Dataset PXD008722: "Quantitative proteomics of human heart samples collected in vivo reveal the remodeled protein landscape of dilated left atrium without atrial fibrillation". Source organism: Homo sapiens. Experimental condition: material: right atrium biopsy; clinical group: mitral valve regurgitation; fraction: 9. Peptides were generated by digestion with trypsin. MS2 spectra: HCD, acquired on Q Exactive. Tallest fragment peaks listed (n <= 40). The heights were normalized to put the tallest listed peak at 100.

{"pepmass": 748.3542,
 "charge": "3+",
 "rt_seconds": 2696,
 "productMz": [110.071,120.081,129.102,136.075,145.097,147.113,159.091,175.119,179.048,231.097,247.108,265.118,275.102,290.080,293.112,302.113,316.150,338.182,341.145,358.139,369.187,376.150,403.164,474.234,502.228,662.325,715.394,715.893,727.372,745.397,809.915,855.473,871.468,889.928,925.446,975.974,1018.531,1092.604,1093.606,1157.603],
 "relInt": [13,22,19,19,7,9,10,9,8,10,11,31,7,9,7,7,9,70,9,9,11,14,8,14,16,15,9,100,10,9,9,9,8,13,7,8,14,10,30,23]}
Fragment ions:
147.11	y1
727.37	y6
855.47	y7
1018.53	y8
745.40	y12 2+
809.92	y13 2+
889.93	y14 2+
925.45	y15 2+
975.97	y16 2+
293.11	b2
129.10	y1-H2O
275.10	b2-H2O
376.15	b3-H2O
265.12	a2
403.16	int. C[Carbamidomethyl]EL
110.07	immonium H
136.08	immonium Y
Putative peptide: EYTAC[Carbamidomethyl]ELMNIYKTDNHLK, probability 0.99
Modifications: carbamidomethylation on C5
Intensity explained: 33%
Order not fixed by the main ion series: E1-Y2, L7-I10, T13-L17